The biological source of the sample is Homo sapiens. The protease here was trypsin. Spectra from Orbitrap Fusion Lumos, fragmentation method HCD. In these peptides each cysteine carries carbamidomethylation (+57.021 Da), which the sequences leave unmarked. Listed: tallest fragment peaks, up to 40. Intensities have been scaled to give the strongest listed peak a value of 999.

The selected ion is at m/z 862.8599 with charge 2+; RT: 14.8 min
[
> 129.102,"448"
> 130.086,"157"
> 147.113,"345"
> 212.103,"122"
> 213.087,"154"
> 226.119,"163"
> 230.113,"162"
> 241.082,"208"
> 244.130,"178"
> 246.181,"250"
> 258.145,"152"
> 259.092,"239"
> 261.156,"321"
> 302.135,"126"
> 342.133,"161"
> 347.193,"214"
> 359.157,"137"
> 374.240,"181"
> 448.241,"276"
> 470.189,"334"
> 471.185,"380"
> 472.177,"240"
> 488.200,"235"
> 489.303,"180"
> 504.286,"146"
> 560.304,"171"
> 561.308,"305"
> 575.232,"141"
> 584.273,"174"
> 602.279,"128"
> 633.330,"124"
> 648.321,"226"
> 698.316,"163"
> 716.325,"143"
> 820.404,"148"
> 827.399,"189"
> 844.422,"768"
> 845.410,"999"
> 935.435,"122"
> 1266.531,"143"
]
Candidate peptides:
1. NSQEDSEDSEDKDVK	probable
Formula: C66H105N19O35 | Calculated mass: 1723.7020 Da | Precursor mass error: +1.9 ppm | Taxon: Homo sapiens | Observed mass: 1723.705 Da | Residues whose order the peaks leave open: N1-E4, D5-E7, S9-D11, K12-D13
Peak annotations:
[
> 129.102,"448" (y1-H2O)
> 130.086,"157" (y1-NH3)
> 147.113,"345" (y1)
> 212.103,"122" (?)
> 213.087,"154" (?)
> 226.119,"163" (?)
> 230.113,"162" (?)
> 241.082,"208" (?)
> 244.130,"178" (?)
> 246.181,"250" (y2)
> 258.145,"152" (?)
> 259.092,"239" (?)
> 261.156,"321" (?)
> 302.135,"126" (?)
> 342.133,"161" (?)
> 347.193,"214" (?)
> 359.157,"137" (?)
> 374.240,"181" (?)
> 448.241,"276" (?)
> 470.189,"334" (?)
> 471.185,"380" (?)
> 472.177,"240" (?)
> 488.200,"235" (?)
> 489.303,"180" (y4)
> 504.286,"146" (?)
> 560.304,"171" (?)
> 561.308,"305" (?)
> 575.232,"141" (?)
> 584.273,"174" (?)
> 602.279,"128" (?)
> 633.330,"124" (?)
> 648.321,"226" (?)
> 698.316,"163" (?)
> 716.325,"143" (?)
> 820.404,"148" (y7)
> 827.399,"189" (?)
> 844.422,"768" (?)
> 845.410,"999" (?)
> 935.435,"122" (y8)
> 1266.531,"143" (y11)
]